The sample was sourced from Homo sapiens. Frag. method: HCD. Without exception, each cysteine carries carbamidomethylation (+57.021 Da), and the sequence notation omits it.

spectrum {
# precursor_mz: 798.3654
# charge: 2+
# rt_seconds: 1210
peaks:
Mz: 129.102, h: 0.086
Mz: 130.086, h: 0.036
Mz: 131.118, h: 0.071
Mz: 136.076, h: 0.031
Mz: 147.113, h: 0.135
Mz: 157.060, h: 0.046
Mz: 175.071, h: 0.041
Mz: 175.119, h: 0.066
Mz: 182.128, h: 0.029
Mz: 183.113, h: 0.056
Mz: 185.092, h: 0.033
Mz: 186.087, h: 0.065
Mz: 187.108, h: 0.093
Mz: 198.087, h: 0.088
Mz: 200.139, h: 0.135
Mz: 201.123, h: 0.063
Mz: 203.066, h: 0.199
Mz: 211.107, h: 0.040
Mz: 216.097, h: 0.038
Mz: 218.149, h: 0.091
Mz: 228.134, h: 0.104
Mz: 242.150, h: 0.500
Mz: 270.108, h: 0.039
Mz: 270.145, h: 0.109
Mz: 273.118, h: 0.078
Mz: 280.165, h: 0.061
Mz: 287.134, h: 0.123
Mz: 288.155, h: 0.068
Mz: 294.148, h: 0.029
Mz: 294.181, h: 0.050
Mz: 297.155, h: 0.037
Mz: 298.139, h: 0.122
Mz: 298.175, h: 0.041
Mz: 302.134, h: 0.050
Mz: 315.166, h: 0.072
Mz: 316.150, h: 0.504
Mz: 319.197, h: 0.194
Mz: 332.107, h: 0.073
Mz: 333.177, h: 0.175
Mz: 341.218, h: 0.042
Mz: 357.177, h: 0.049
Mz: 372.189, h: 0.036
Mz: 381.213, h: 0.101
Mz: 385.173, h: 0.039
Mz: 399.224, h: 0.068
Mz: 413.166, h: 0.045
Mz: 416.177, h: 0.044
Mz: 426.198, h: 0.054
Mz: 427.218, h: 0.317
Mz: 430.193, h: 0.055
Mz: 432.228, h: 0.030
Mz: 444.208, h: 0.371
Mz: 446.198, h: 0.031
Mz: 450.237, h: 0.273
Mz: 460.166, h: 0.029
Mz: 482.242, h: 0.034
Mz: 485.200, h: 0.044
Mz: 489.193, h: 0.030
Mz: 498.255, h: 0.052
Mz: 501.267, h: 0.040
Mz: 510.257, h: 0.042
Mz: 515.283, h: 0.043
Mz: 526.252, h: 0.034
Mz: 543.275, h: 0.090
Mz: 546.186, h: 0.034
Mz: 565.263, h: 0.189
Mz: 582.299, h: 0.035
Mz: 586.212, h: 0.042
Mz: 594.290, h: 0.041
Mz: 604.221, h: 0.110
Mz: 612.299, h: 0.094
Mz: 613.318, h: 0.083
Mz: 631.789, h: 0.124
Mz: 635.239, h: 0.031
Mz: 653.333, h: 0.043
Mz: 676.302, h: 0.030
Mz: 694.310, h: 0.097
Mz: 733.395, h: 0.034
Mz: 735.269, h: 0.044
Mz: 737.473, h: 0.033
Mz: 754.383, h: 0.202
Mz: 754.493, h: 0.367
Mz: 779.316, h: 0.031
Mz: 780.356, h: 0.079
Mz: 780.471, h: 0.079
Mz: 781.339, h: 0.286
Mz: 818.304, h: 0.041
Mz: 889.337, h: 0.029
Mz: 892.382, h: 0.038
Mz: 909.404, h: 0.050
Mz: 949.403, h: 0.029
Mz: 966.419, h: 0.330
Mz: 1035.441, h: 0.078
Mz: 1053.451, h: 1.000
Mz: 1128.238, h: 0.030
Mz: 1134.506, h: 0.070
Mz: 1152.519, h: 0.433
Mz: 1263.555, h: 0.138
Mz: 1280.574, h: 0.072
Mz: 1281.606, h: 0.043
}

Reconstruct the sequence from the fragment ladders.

With a charge of 2+, the precursor at m/z 798.3654 amounts to 1594.716 Da as a neutral molecule.

The y series is read from the C-terminus and starts from water plus a proton (19.018):
y1 147.113: +128.095 = K
y2 218.149: +71.036 = A
y3 319.197: +101.048 = T
y4 450.237: +131.040 = M
y5 565.263: +115.026 = D
y6 694.310: +129.047 = E
y7 781.339: +87.029 = S
y8 909.404: +128.065 = Q
y9 966.419: +57.015 = G
y10 1053.451: +87.032 = S
y11 1152.519: +99.068 = V
y12 1280.574: +128.055 = Q
Subtract the last y ion from the whole peptide (MH+): 315.15 = residues not identified by this step

b ladder from the N-terminus, baseline proton = 1.007:
b2 203.066: +202.059 = possibly A + M, or D + S (order not shown)
b3 316.150: +113.084 = L/I
b4 444.208: +128.058 = Q
b5 543.275: +99.067 = V

From these steps alone: (202.059 Da)LQVSGQSEDMTAK. I and L are not distinguished.

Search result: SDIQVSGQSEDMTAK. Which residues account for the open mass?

202.059 = SD (calculated 202.059)
Whole peptide: calculated 1594.714 Da, measured 1594.716.

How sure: firm, 99%
Annotated peaks: 1053.451 y10, 316.150 b3, 242.150 int. IQ, 1152.519 y11, 444.208 b4, 966.419 y9, 781.339 y7, 450.237 y4, 203.066 b2, 319.197 y3, 565.263 y5, 1263.555 y12-NH3, 147.113 y1, 200.139 y2-H2O, 631.789 y12-H2O++, 298.139 b3-H2O, 228.134 int. QV, 694.310 y6, 612.299 b6-H2O, 187.108 int. VS, 218.149 y2, 543.275 b5, 198.087 int. QS-H2O, 129.102 y1-H2O, 1035.441 y10-H2O, 273.118 int. SGQ, 332.107 int. SED, 315.166 int. QVS, 1280.574 y12, 1134.506 y11-H2O, 288.155 a3, 186.087 int. GQ, 201.123 y2-NH3, 426.198 b4-H2O, 909.404 y8, 357.177 int. DIQ, 515.283 a5, 341.218 int. IQV, 175.071 a2, 216.097 int. QS, 297.155 int. QVS-H2O, 372.189 int. QVSG, 130.086 y1-NH3, 526.252 b5-NH3, 446.198 y8-H2O++, 676.302 y6-H2O, 432.228 y4-H2O, 460.166 int. QSED